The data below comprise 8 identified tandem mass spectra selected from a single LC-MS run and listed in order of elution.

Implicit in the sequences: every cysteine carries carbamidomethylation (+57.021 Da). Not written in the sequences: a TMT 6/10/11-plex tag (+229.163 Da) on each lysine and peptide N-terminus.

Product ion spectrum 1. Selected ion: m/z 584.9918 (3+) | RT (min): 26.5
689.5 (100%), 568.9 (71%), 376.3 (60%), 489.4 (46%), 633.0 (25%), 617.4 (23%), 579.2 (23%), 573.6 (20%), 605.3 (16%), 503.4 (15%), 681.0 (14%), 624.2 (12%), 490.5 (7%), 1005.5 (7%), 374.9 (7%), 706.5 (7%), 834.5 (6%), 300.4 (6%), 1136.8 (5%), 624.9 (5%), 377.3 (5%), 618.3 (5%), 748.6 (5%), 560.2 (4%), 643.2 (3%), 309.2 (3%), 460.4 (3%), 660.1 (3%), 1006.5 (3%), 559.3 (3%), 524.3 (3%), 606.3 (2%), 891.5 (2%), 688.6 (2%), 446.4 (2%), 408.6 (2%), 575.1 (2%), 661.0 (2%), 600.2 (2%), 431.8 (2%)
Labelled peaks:
y1: 376.3
y2: 489.4
y3: 617.4
y3 2+: 309.2
y4: 748.6
y4 2+: 374.9
y6 2+: 460.4
y7 2+: 524.3
b3: 605.3
b4: 706.5
b5: 834.5
b6: 891.5
b6 2+: 446.4
b7: 1005.5
b7 2+: 503.4
b8: 1136.8
b8 2+: 568.9
b9 2+: 633.0
b10 2+: 689.5
prec-H2O 3+: 579.2
y1 iso1: 377.3
y2 iso1: 490.5
b3 iso1: 606.3
y3 iso1: 618.3
b7 iso1: 1006.5
Top hit: MMITQGNMQLK (99%)
Modifications: only the fixed ones
Bond coverage: 8 of 10
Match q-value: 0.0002
Source protein: LYR motif-containing protein 2 (LYRM2, Q9NU23)
Location: 67-77
Taxon: Homo sapiens
Order not shown by the fragments: M1-I3

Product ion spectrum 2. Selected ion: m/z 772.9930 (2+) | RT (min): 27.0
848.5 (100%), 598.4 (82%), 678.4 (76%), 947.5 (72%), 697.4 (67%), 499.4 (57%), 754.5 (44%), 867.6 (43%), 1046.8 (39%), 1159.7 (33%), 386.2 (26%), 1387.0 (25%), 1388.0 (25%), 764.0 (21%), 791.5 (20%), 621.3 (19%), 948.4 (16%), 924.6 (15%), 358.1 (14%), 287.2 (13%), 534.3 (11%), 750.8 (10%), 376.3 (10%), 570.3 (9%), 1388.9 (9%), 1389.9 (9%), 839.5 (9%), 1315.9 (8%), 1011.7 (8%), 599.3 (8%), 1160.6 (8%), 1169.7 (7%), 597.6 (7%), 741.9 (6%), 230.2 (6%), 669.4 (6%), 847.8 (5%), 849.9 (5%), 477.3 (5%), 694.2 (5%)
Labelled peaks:
y1: 376.3
y2: 477.3
y3: 534.3
y4: 621.3
y5: 678.4
y6: 791.5
y7: 848.5
y8: 947.5
y9: 1046.8
y10: 1159.7
b1: 287.2
b2: 386.2
b3: 499.4
b4: 598.4
b5: 697.4
b6: 754.5
b7: 867.6
b8: 924.6
b9: 1011.7
b11: 1169.7
a4: 570.3
a5: 669.4
a2 or y1-H2O: 358.1
prec-H2O 2+: 764.0
b4 iso1: 599.3
y8 iso1: 948.4
y10 iso1: 1160.6
Top hit: GVLVVGIGSGTK (99%)
Modifications: only the fixed ones
Bond coverage: 11 of 11
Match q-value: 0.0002
Source protein: Pseudouridylate synthase TRUB1 (TRUB1, Q8WWH5)
Location: 126-137
Taxon: Homo sapiens
Order not shown by the fragments: none

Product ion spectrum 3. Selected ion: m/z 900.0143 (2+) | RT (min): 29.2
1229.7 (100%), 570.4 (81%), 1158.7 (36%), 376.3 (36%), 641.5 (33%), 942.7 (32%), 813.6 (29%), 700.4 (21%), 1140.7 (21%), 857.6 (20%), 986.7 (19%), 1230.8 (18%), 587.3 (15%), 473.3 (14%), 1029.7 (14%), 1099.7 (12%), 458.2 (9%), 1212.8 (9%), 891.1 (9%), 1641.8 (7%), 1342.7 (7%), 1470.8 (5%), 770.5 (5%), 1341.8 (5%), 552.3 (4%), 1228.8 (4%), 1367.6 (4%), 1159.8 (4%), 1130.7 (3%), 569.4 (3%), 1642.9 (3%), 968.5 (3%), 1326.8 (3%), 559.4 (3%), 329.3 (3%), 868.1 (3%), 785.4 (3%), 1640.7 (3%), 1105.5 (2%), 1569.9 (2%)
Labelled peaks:
y1: 376.3
y2: 473.3
y3: 570.4
y4: 641.5
y5: 770.5
y6: 857.6
y7: 986.7
y8: 1099.7
y9: 1212.8
y10: 1341.8
y11: 1470.8
b1: 329.3
b2: 458.2
b3: 587.3
b4: 700.4
b5: 813.6
b6: 942.7
b7: 1029.7
b8: 1158.7
b9: 1229.7
b10: 1326.8
y3-H2O: 552.3
y7-H2O: 968.5
b3-H2O: 569.4
b8-H2O: 1140.7
a3: 559.4
a5: 785.4
a8: 1130.7
prec-H2O 2+: 891.1
b8 iso1: 1159.8
b9 iso1: 1230.8
Top hit: VEELIESEAPPK (99%)
Modifications: only the fixed ones
Bond coverage: 11 of 11
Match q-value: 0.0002
Source protein: Protein ARK2N (ARK2N, Q96B23)
Location: 10-21
Taxon: Homo sapiens
Order not shown by the fragments: none

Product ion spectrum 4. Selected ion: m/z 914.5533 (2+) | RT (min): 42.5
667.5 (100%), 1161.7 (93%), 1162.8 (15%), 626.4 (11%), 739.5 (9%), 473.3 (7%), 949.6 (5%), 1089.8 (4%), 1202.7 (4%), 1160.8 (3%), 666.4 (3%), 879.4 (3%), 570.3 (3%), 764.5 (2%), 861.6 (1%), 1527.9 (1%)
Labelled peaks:
y2: 473.3
y3: 570.3
y4: 667.5
y6: 879.4
y9: 1202.7
y12: 1527.9
b4: 626.4
b5: 739.5
b7: 949.6
b9: 1161.7
y5-H2O: 764.5
y6-H2O: 861.6
b9 iso1: 1162.8
Top hit: APLDIPIPDPPPK (99%)
Modifications: only the fixed ones
Bond coverage: 7 of 12
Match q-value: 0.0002
Source protein: Proteasome activator complex subunit 2 (PSME2, Q9UL46)
Location: 62-74
Taxon: Homo sapiens
Order not shown by the fragments: P2-D4, P6-I7, P8-D9, P12-K13

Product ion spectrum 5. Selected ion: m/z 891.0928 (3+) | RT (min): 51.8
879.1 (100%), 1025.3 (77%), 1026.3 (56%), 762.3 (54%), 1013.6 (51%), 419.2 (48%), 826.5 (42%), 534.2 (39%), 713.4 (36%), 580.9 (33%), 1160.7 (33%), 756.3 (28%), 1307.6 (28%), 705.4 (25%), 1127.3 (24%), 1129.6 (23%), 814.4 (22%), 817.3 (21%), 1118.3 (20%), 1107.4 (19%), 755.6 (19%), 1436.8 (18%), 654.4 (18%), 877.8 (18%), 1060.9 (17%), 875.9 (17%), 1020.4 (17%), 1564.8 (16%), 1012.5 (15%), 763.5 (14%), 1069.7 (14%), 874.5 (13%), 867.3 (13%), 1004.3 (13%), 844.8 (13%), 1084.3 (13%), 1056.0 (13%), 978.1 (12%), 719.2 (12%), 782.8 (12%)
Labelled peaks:
y3: 419.2
y4: 534.2
y6: 705.4
y7: 762.3
y9: 1020.4
y10: 1107.4
y13 2+: 756.3
b4: 713.4
b5: 814.4
b7: 1013.6
b8: 1160.7
b8 2+: 580.9
b9: 1307.6
b9 2+: 654.4
b10: 1436.8
b10 2+: 719.2
b11: 1564.8
b11 2+: 782.8
b12 2+: 826.5
b16 2+: 1012.5
b17 2+: 1069.7
b18 2+: 1127.3
y7 iso1: 763.5
Top hit: CPLLTAQFFEQSEEGGNDPFR (99%)
Modifications: only the fixed ones
Bond coverage: 13 of 20
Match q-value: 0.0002
Source protein: Glomulin (GLMN, Q92990)
Location: 218-238
Taxon: Homo sapiens
Order not shown by the fragments: C1-L4, A6-Q7, P19-R21

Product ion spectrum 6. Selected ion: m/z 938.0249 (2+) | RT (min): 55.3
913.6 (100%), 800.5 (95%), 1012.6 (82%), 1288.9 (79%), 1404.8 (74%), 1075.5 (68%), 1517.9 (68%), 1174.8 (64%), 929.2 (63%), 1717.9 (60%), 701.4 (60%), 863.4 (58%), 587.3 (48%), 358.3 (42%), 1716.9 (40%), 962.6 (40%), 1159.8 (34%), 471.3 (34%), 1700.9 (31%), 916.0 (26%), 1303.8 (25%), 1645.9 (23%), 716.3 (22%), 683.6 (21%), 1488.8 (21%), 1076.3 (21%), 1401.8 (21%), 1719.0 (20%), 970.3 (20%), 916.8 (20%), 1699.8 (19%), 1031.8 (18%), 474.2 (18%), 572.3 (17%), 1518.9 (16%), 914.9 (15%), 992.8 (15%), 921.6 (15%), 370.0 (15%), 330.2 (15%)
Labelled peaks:
y4: 474.2
y5: 587.3
y6: 716.3
y7: 863.4
y8: 962.6
y9: 1075.5
y10: 1174.8
y11: 1303.8
y12: 1404.8
y13: 1517.9
b1: 358.3
b2: 471.3
b3: 572.3
b4: 701.4
b5: 800.5
b6: 913.6
b7: 1012.6
b8: 1159.8
b9: 1288.9
b10: 1401.8
b11: 1488.8
b13: 1700.9
y3-NH3: 370.0
b4-H2O: 683.6
a1: 330.2
prec-H2O 2+: 929.2
y9 iso1: 1076.3
y13 iso1: 1518.9
Top hit: QLTEVLVFELSPDR (99%)
Modifications: only the fixed ones
Bond coverage: 12 of 13
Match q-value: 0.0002
Source protein: Exocyst complex component 8 (EXOC8, Q8IYI6)
Location: 389-402
Taxon: Homo sapiens
Order not shown by the fragments: P12-D13

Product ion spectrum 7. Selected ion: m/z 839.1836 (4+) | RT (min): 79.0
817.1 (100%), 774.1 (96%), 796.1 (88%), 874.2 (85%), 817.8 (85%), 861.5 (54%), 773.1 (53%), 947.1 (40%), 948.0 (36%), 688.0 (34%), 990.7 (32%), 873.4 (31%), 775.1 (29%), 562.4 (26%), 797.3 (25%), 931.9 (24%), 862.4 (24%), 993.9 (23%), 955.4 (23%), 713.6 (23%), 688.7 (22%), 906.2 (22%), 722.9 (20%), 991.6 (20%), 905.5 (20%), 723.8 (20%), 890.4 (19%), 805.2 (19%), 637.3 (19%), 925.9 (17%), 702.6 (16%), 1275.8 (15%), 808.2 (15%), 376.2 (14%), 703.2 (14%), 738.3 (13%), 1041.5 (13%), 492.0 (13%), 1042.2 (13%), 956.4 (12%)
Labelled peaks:
y1: 376.2
y12 2+: 817.1
y13 2+: 873.4
y14 2+: 947.1
y15 2+: 990.7
y16 2+: 1041.5
b12 2+: 861.5
b9 2+ or b4: 688.0
Top hit: DTEIFYQFTSFLSPGIIYHCDLTK (90%)
Modifications: only the fixed ones
Bond coverage: 6 of 23
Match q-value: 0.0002
Source protein: Prolyl endopeptidase (PREP, P48147)
Location: 391-414
Taxon: Homo sapiens
Order not shown by the fragments: D1-F8, S13-T23

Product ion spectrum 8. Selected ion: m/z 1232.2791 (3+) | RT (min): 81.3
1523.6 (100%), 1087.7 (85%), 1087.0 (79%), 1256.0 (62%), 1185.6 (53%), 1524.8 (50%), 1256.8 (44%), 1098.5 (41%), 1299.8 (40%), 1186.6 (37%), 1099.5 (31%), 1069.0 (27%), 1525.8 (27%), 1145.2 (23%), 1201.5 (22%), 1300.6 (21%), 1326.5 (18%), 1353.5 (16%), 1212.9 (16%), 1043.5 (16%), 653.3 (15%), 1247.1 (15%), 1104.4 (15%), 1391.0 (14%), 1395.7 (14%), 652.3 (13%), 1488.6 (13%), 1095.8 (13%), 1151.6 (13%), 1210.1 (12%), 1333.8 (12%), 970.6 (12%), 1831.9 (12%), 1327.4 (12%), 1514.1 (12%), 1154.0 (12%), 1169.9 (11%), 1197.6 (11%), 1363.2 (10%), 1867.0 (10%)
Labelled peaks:
y3: 652.3
y6: 1043.5
y10: 1488.6
y16 2+: 1087.0
y19 2+: 1256.0
y21 2+: 1363.2
b6: 970.6
b7: 1098.5
b8: 1185.6
b10: 1395.7
b11: 1523.6
b17 2+: 1104.4
b21 2+: 1326.5
y19-NH3 2+ or y19-H2O 2+: 1247.1
b7 iso1: 1099.5
b8 iso1: 1186.6
b11 iso1: 1524.8
Top hit: GYEDYLQSPLQPLMDNLESQTYEVFEK (90%)
Modifications: only the fixed ones
Bond coverage: 8 of 26
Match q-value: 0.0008
Source protein: Protein arginine N-methyltransferase 5 (PRMT5, O14744)
Location: 303-329
Taxon: Homo sapiens
Order not shown by the fragments: G1-L6, P9-L10, P12-L17, E18-T21, Y22-V24, F25-K27

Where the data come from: The sample was sourced from Homo sapiens. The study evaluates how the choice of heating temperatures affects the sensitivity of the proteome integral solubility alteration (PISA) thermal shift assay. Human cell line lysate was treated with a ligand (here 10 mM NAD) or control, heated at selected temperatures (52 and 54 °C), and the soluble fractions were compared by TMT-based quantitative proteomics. The proteins underwent trypsin digestion. Peptides were fragmented with CID and the spectra were recorded on Orbitrap Fusion. Fragment m/z values are accurate only to about 0.5.